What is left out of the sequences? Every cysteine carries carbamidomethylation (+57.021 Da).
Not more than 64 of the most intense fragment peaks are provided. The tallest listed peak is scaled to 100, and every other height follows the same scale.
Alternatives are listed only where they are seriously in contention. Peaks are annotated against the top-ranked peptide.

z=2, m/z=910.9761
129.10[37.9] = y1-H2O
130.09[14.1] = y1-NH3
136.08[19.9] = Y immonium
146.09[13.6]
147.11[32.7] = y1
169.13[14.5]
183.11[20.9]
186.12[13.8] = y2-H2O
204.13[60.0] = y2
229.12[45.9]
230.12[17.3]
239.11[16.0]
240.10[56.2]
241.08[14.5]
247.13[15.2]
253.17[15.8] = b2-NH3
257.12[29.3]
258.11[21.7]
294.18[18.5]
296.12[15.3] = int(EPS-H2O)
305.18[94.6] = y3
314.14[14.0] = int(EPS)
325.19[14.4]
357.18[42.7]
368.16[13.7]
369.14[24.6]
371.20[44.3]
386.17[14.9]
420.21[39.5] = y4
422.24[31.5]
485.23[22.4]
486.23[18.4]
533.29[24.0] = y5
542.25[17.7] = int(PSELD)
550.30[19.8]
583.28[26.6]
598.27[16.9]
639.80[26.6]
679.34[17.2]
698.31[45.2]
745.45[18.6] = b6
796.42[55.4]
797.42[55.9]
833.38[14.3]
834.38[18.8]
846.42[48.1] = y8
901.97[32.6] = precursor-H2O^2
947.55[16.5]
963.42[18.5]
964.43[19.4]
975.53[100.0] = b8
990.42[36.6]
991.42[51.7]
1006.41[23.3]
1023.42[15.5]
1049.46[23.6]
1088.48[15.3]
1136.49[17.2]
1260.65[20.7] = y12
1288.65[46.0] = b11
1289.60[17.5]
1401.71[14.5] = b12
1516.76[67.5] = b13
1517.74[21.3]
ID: IRYQALTEPSELDTGK [99%]
Monoisotopic mass: 1819.9316 Da
Precursor error: +3.3 ppm
Intensity explained: 41%
Bond coverage: 8 of 15
Protein's organism: Caenorhabditis elegans
Order not shown by the fragments: I1-Q4, A5-L6, T7-E8, P9-E11

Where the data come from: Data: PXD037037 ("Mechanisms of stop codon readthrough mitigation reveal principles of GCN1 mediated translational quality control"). Species listed for the study: Caenorhabditis elegans and Homo sapiens. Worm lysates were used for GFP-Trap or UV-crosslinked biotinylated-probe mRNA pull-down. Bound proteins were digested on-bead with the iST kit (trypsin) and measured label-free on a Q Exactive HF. enzyme=trypsin. Note that the data were acquired on Q Exactive HF with HCD fragmentation.